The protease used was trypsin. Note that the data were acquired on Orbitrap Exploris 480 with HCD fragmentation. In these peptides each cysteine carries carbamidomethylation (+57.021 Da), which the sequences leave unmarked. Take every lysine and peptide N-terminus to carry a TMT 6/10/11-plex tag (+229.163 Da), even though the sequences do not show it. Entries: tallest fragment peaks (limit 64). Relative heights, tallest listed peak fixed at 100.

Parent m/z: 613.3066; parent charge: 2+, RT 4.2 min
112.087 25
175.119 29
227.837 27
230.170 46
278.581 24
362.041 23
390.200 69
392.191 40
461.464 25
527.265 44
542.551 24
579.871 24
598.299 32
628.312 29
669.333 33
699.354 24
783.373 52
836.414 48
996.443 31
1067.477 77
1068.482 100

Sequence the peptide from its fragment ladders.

The neutral mass is 1224.599 Da for the 2+ precursor at m/z 613.3066.

y series, C-terminal end first, starting from the mass of water plus a proton (19.018):
y1 175.119: +156.101 = R
y ion 628.312: +453.193 = a gap, left open
y ion 699.354: +71.042 = A
y ion 836.414: +137.060 = H
Between the last y ion and the whole peptide (MH+): 389.19 = C(+57.02) with the terminal +229.16

We read the b series from the N-terminus, starting from a proton (1.007):
b1 390.200: +389.193 = C(+57.02) with the terminal +229.16
b2 527.265: +137.065 = H
b3 598.299: +71.034 = A
b4 669.333: +71.034 = A
b5 783.373: +114.040 = N

b 783.373 plus y 175.119 differs from the neutral mass plus two protons by 268.12 = a gap, left open

Combined: CHAAN(268.12 Da)R. These steps give only the mass of each gap.

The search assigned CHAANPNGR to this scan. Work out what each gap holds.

PNG weighs 268.117, for the gap of 268.12.
Its calculated mass is 1224.598 Da, and the precursor gives 1224.599.

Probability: 0.99
Assignments: R-NH3 immonium 112.09 | y(1) 175.12 | tag ion 230.17 | b(1) 390.20 | b(5)++ 392.19 | b(2) 527.27 | b(3) 598.30 | y(6) 628.31 | b(4) 669.33 | y(7) 699.35 | b(5) 783.37 | y(8) 836.41